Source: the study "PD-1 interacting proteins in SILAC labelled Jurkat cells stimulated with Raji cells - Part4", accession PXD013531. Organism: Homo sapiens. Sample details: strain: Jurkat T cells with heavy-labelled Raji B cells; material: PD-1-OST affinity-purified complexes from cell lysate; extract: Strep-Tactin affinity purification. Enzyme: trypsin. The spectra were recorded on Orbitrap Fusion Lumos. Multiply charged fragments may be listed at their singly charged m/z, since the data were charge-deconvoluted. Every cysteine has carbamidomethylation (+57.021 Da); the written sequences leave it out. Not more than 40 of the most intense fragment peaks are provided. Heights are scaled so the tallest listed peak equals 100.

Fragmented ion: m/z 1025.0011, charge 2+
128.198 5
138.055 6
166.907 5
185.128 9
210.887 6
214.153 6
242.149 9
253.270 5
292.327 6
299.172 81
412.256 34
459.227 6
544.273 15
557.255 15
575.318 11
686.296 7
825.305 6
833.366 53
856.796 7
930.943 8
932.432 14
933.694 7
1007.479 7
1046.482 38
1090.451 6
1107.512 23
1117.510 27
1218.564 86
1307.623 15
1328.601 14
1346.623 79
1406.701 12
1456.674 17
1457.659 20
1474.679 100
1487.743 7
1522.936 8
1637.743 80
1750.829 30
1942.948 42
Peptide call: AVQLYQQTANVFENEER[+10.0083] (0.99)
Elemental formula: C82[13C]6H135N21[15N]4O31 | Calculated monoisotopic mass: 2047.9839 Da | Precursor mass error: +1.9 ppm | Protein: Gamma-soluble NSF attachment protein (NAPG, Q99747)
Peaks accounted for: y1 185.128, internal-QL-CO 214.153, internal-QL 242.149, b3 299.172, b4 412.256, y4 557.255, b5 575.318, y5 686.296, y6 833.366, y15-H2O++ 930.943, y7 932.432, y8 1046.482, y9 1117.510, y10 1218.564, y11-H2O 1328.601, y11 1346.623, y12-H2O 1456.674, y12-NH3 1457.659, y12 1474.679, y13 1637.743, y14 1750.829